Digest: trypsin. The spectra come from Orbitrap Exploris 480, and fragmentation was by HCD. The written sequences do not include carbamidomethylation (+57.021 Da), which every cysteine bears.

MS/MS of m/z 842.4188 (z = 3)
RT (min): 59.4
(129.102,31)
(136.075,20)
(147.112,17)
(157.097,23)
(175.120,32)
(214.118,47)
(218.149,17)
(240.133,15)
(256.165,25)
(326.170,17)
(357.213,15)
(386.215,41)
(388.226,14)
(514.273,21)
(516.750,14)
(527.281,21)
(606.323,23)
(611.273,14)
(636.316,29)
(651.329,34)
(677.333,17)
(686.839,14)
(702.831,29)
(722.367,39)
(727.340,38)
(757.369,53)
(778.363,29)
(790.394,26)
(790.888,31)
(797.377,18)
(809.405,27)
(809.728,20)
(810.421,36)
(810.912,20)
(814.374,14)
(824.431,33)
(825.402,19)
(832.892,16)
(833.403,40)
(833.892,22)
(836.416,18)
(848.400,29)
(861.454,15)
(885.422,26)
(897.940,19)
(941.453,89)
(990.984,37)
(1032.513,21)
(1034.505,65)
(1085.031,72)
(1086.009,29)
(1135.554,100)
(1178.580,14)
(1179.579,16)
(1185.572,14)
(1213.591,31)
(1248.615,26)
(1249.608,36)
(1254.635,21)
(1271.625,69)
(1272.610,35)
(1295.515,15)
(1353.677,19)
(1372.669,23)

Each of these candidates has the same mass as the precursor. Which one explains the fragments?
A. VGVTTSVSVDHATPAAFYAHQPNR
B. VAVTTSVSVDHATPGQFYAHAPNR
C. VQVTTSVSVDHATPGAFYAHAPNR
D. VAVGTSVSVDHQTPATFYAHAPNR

VGVTTSVSVDHATPAAFYAHQPNR, candidate A.

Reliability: 99%
Annotation:
- 129.10: a(2)
- 136.08: immonium Y
- 157.10: b(2)
- 175.12: y(1)
- 240.13: internal PAA
- 256.17: b(3)
- 326.17: y(5) 2+
- 357.21: b(4)
- 386.22: y(3)
- 514.27: y(4)
- 516.75: y(8) 2+
- 527.28: b(6)-H2O
- 636.32: y(11) 2+
- 651.33: y(5)
- 686.84: y(12) 2+
- 722.37: y(6)
- 757.37: y(21) 3+
- 790.39: y(22) 3+
- 790.89: y(14) 2+
- 836.42: parent-H2O 3+
- 848.40: y(15) 2+
- 885.42: y(7)
- 897.94: y(16) 2+
- 941.45: y(17) 2+
- 990.98: y(18) 2+
- 1032.51: y(8)
- 1034.51: y(19) 2+
- 1085.03: y(20) 2+
- 1135.55: y(21) 2+
- 1213.59: y(23) 2+
- 1254.64: b(13)
- 1271.63: y(11)
- 1372.67: y(12)